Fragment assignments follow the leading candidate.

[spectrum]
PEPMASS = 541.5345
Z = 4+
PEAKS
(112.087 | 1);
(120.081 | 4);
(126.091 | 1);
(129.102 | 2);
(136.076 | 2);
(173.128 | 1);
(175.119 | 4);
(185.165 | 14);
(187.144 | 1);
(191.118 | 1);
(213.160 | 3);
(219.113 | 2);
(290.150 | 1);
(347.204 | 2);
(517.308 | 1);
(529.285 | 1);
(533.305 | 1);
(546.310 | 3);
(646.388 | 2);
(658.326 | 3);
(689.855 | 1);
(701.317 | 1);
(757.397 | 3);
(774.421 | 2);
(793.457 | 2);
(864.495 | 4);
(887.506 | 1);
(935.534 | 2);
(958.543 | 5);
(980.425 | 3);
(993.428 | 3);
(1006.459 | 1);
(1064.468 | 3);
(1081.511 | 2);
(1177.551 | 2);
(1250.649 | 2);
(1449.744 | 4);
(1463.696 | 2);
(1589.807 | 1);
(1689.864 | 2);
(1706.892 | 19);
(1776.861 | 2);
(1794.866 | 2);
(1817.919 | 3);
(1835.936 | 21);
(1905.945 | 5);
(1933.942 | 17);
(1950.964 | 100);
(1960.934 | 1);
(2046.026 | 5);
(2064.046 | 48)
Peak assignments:
ion	m/z
y1+ +R	175.119
y4+ +TNR	546.310
y6+ +VE	774.421
y7+ +L	887.506
y8+ +A	958.543
y10+ +YE	1250.649
y11++ +Q	689.855
y12+ +A	1449.744
y14+ +TR	1706.892
y15+ +E	1835.936
y16+ +N(deam)	1950.964
y17+ +L	2064.046
b2+ +VL	213.160
y4-NH3+	529.285
y5-NH3+	658.326
y6-NH3+	757.397
y14-NH3+	1689.864
y15-H2O+	1817.919
y16-NH3+	1933.942
y17-H2O+	2046.026
a2+	185.165
Imm-R-NH3	112.087
Imm-Y	136.076
Ranking:
1. VLN(deam)ETRAQYEALVETNRR (0.80)
2. VLNETR(cit)AQYEALVETNRR (0.10)
3. VLNETRAQYEALVETNRR as its M+1 isotope (0.05)
Measured neutral mass: 2162.109 Da

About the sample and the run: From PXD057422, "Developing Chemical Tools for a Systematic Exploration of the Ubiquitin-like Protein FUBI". Sample source (organism): Homo sapiens. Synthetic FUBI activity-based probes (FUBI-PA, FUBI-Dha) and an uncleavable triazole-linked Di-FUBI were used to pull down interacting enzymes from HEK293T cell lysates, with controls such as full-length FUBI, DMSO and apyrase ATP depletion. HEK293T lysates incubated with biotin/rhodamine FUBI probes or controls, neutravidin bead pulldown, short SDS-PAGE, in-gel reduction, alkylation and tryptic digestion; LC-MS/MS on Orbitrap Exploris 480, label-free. Sample conditions: strain: HEK293T; material: cell lysate pulldown; extract: neutravidin affinity pulldown. The protein sample was treated with trypsin for digestion. MS used: Orbitrap Exploris 480. The software merged each recognised isotope cluster into one peak at charge 1.